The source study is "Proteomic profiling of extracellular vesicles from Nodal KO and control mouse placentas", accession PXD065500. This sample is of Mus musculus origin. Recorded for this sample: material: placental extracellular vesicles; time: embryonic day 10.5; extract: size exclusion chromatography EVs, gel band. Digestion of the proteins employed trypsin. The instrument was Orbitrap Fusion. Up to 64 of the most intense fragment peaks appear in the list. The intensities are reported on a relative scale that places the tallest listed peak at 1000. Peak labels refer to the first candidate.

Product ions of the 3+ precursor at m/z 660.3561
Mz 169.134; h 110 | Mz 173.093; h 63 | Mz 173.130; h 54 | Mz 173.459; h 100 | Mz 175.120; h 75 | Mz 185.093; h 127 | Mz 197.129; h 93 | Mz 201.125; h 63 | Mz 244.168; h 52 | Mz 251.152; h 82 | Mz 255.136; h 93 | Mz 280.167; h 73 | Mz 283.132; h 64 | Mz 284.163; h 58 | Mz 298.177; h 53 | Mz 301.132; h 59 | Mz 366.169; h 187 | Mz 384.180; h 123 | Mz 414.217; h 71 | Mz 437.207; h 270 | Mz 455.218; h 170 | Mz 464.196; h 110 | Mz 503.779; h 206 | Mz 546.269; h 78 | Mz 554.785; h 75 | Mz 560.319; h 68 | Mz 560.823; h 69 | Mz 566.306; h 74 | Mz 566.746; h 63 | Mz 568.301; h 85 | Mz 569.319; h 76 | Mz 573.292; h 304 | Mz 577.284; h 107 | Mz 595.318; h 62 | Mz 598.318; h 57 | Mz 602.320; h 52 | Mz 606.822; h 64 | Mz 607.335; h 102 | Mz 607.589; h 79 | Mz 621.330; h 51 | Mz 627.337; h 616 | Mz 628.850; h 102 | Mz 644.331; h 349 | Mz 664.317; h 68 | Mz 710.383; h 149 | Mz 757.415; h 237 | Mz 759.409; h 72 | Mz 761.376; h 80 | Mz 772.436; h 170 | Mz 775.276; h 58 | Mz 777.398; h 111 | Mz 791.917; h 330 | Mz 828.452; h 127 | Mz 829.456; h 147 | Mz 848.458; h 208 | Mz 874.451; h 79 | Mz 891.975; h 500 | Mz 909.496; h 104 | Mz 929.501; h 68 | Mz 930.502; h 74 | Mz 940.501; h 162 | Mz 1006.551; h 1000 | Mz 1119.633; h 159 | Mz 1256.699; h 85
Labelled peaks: [(175.120, "y1"), (546.269, "y4"), (772.436, "y6"), (909.496, "y7"), (1006.551, "y8"), (503.779, "y8++"), (1119.633, "y9"), (1256.699, "y10"), (628.850, "y10++"), (710.383, "y11++"), (791.917, "y12++"), (848.458, "y13++"), (891.975, "y14++"), (940.501, "y15++"), (627.337, "y15+++"), (197.129, "b2"), (284.163, "b3"), (595.318, "b10-H2O++"), (829.456, "b14-H2O++"), (169.134, "a2"), (173.130, "int SI-CO"), (185.093, "int PS"), (201.125, "int SI"), (251.152, "int HL"), (280.167, "int PSI-H2O"), (298.177, "int PSI"), (301.132, "int YH"), (414.217, "int YHL"), (464.196, "int YYH"), (577.284, "int IYYH"), (761.376, "int PSIYYH")]
ID: VPSIYYHLPHLLQNER (confidence 99%)
Modified residues: none
Elemental formula: C92H139N25O24
Mass error: +2.0 ppm
Intensity explained: 60%
Bonds covered: 12 of 15
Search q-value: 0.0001
Protein: Alpha-1,3-mannosyl-glycoprotein 4-beta-N-acetylglucosaminyltransferase A (Mgat4a, Q812G0)
Order not shown by the fragments: Q13-E15